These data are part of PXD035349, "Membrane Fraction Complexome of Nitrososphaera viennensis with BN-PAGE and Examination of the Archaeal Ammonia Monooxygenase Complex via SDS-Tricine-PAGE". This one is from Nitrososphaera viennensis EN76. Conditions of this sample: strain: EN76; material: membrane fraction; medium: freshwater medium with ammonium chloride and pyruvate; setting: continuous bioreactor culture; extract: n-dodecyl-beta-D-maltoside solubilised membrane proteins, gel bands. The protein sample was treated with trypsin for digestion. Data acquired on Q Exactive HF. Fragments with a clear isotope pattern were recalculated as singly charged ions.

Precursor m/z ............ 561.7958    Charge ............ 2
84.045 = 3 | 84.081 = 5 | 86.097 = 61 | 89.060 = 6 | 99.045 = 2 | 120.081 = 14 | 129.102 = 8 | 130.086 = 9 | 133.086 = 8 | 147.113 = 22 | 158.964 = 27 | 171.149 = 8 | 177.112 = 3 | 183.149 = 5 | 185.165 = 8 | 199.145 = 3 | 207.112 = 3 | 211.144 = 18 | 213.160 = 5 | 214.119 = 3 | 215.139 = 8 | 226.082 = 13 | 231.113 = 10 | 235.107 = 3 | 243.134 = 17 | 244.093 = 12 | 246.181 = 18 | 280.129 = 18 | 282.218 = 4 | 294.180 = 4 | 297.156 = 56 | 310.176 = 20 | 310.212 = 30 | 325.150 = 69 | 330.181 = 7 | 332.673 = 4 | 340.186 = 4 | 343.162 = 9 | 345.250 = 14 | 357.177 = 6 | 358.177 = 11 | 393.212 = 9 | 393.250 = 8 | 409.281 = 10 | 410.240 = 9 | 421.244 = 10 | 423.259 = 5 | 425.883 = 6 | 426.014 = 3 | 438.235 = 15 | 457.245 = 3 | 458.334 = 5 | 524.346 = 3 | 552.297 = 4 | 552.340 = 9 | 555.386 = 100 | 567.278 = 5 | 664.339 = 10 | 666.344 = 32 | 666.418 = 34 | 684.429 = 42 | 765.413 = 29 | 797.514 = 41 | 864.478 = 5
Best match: (-17.03)-QFVVNEIYK
Probability correct: 0.99
Alternative assignments: none
Mods: cyclisation to pyroglutamate on the N-terminus | Chemical formula: C54H79N11O15 | Error: +1.2 ppm | Matched intensity: 35% | From protein: Peptide/opine/nickel ABC uptake transporter, substrate-binding protein (NVIE_016160, A0A060HK31) | Organism: Nitrososphaera viennensis
Fragment annotation: 325.150: int. VNE-H2O | 86.097: L/I immonium | 666.344: y5 | 765.413: y6 | 147.113: y1 | 310.176: y2 | 120.081: F immonium | 358.177: b3 | 231.113: a2 | 343.162: int. VNE | 130.086: y1-NH3 | 129.102: y1-H2O | 330.181: a3 | 357.177: int. NEI | 864.478: y7 | 423.259: y3 | 84.081: K-NH3 immonium | 552.297: y4 | 84.045: a1 | 457.245: b4